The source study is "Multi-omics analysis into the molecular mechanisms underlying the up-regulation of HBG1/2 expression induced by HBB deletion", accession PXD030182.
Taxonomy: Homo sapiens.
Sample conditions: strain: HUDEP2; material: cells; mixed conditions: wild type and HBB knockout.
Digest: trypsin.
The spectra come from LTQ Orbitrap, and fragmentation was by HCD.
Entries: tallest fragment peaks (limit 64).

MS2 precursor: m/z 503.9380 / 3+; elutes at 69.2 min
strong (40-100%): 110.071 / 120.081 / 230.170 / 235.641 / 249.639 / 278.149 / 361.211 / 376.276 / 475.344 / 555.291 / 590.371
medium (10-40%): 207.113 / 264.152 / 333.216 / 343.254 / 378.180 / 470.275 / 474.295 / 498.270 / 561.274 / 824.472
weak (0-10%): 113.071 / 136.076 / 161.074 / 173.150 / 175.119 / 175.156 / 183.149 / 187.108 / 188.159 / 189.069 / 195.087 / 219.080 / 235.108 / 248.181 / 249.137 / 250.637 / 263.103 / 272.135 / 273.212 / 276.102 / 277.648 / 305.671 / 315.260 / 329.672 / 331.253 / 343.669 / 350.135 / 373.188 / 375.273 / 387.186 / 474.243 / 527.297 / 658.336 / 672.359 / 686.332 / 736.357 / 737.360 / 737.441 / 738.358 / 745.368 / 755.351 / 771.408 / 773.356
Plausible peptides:
  [+229.1629]-MHGMSFDVK[+229.1629] (prob. 99%)
Modifications: a TMT 6/10/11-plex tag on the N-terminus and a TMT 6/10/11-plex tag on K9
Elemental formula: C61[13C]8H110N14[15N]2O17S2
Error: +2.4 ppm
Explained intensity: 78%
Cleavages seen: 8 of 8
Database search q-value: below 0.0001
Species: Homo sapiens
Precursor neutral mass: 1508.792 Da
Labelled peaks: 110.07 = H immonium, 120.08 = F immonium, 161.07 = internal GM-CO, 189.07 = internal GM, 195.09 = internal HG, 207.11 = internal SF-CO, 219.08 = internal MS, 230.17 = tag ion, 235.11 = internal SF, 249.64 = b2++, 263.10 = internal FD, 276.10 = internal GMS, 278.15 = b3++, 333.22 = a1, 343.67 = b4++, 350.14 = internal SFD, 361.21 = b1, 376.28 = y1, 378.18 = b5-H2O++, 387.19 = b5++, 470.28 = a2, 475.34 = y2, 498.27 = b2, 527.30 = a3, 555.29 = b3, 590.37 = y3, 658.34 = a4, 686.33 = b4, 737.44 = y4, 755.35 = b5-H2O, 824.47 = y5
Looks chimeric with: [+229.1629]-LMM[+15.9949]DPLSGQNR [z=3] - 175.12 = y1, 474.24 = y4, 474.30 = b2, 561.27 = y5, 736.36 = b4, 771.41 = y7